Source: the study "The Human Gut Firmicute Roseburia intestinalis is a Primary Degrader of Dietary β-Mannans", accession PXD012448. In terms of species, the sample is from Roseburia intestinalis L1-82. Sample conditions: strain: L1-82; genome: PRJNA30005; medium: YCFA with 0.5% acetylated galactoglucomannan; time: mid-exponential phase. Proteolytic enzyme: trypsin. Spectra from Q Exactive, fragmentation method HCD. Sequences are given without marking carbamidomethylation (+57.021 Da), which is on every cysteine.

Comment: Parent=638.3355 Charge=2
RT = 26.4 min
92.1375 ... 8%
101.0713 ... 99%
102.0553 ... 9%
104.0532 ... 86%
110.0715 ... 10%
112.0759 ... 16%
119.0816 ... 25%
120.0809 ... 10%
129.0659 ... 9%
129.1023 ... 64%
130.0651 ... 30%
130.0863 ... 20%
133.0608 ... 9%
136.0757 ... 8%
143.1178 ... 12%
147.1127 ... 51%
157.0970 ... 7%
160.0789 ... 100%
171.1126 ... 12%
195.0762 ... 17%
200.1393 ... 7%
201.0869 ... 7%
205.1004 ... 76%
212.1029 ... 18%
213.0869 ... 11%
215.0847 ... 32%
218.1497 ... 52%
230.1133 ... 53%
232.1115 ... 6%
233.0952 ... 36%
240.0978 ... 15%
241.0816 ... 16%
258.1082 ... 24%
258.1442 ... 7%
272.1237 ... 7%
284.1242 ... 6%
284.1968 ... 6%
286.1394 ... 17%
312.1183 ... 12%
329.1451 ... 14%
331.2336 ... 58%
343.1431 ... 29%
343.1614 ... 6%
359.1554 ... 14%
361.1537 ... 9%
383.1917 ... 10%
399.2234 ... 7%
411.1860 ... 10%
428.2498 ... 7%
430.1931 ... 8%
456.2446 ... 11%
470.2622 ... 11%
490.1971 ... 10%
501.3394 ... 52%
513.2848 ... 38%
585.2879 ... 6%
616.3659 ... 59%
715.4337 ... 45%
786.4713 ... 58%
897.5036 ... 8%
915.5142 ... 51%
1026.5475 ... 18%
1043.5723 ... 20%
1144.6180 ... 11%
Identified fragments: imm Q = 101.0713; imm E = 102.0553; imm M = 104.0532; y1-18 = 129.1023; y1-17 = 130.0863; internal-AV-28 = 143.1178; y1 = 147.1127; internal-AV = 171.1126; y2-18 = 200.1393; internal-EA = 201.0869; a2 = 205.1004; internal-TQ-18 = 212.1029; b2-18 = 215.0847; y2 = 218.1497; internal-TQ = 230.1133; b2 = 233.0952; internal-QE-18 = 240.0978; internal-QE = 258.1082; internal-VDG = 272.1237; internal-GIL = 284.1968; internal-AVD = 286.1394; internal-QEA = 329.1451; y3 = 331.2336; b3-18 = 343.1431; internal-AVDG = 343.1614; internal-TQE = 359.1554; b3 = 361.1537; internal-DGIL = 399.2234; internal-TQEA = 430.1931; b4 = 490.1971; y5 = 501.3394; y10-18(2+) = 513.2848; y6 = 616.3659; y7 = 715.4337; y8 = 786.4713; y9-18 = 897.5036; y9 = 915.5142; y10-17 = 1026.5475; y10 = 1043.5723; y11 = 1144.6180
Peptide: MTQEAVDGILAK, probability 99%
Modifications: none; Molecular formula: C54H94N14O19S; Monoisotopic mass: 1274.6540 Da; Bond coverage: 10 of 11; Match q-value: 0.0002; Measured neutral mass: 1274.656 Da